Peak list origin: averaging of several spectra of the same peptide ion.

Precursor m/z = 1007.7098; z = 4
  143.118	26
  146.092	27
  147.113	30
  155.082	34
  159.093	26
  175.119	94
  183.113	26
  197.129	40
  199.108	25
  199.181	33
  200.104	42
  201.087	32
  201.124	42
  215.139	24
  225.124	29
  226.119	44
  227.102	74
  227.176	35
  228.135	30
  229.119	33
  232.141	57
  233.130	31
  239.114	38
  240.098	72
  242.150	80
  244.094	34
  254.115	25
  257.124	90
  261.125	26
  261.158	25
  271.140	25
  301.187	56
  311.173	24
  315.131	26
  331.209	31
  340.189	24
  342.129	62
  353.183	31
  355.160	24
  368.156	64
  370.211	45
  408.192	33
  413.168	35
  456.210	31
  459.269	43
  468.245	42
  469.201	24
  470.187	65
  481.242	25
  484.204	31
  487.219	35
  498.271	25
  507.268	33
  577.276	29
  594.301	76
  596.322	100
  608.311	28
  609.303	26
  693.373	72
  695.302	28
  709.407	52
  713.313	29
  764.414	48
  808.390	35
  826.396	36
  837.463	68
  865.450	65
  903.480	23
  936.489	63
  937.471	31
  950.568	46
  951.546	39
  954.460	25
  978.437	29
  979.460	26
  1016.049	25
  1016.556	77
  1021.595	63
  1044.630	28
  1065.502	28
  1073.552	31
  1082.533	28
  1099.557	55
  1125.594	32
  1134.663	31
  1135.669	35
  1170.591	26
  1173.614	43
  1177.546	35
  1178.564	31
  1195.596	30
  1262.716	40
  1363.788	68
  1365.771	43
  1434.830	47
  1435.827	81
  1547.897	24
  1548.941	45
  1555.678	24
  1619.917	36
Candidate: LDDTSSEFN(deam)TQRVEC(cam)LELDNLM(ox)ETAYATAVSANFR (prob. 0.45); LDDTSSEFNTQRVEC(cam)LELDN(deam)LM(ox)ETAYATAVSANFR (prob. 0.45)
Peak identities for the leading candidate: y(1) 175.119 | y(5) 594.301 | y(6) 693.373 | y(8) 865.450 | y(9) 936.489 | y(10) 1099.557 | y(7) 764.414 | a(2) 201.124 | y(4) 507.268 | b(2) 229.119 | y(5)-NH3 577.276 | y(10)-NH3 1082.533 | y(11) 1170.591

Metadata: Sample from Escherichia coli. The fragmentation method was HCD.